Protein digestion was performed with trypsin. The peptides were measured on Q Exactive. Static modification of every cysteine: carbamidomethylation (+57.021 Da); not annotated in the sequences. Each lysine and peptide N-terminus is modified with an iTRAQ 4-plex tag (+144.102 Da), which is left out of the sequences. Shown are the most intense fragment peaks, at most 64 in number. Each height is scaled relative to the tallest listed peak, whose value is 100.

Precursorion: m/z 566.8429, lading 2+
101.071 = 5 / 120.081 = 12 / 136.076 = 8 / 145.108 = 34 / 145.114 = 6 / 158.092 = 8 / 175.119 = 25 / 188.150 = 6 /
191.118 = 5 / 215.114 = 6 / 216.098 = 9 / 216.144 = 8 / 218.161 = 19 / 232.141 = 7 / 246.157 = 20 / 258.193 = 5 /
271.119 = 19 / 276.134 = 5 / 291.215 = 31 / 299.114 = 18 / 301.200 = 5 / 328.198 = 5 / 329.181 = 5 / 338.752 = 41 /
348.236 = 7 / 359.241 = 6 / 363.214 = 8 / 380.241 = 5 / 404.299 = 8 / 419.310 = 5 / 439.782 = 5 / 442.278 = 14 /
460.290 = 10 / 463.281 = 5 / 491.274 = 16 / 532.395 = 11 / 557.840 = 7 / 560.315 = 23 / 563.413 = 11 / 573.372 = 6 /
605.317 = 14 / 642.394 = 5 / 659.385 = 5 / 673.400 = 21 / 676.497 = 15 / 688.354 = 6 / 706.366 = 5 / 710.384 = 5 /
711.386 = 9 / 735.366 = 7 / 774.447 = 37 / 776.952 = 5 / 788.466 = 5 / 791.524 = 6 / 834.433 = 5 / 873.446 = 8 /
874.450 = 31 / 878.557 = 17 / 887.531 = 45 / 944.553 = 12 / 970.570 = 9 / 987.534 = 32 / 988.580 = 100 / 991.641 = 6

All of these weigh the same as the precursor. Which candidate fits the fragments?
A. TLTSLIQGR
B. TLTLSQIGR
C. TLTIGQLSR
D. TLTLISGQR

Candidate B.

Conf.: almost certain
Peaks accounted for:
imm Q 101.071
intact tag 145.108
y1-NH3 158.092
y1 175.119
y2-NH3 215.114
a1 218.161
y2 232.141
b1 246.157
y3-NH3 328.198
int LSQ 329.181
b2 359.241
b3-H2O 442.278
b3 460.290
precursor-H2O²⁺ 557.840
y5 560.315
b4 573.372
b5-H2O 642.394
y6 673.400
y7 774.447
b6 788.466
y8 887.531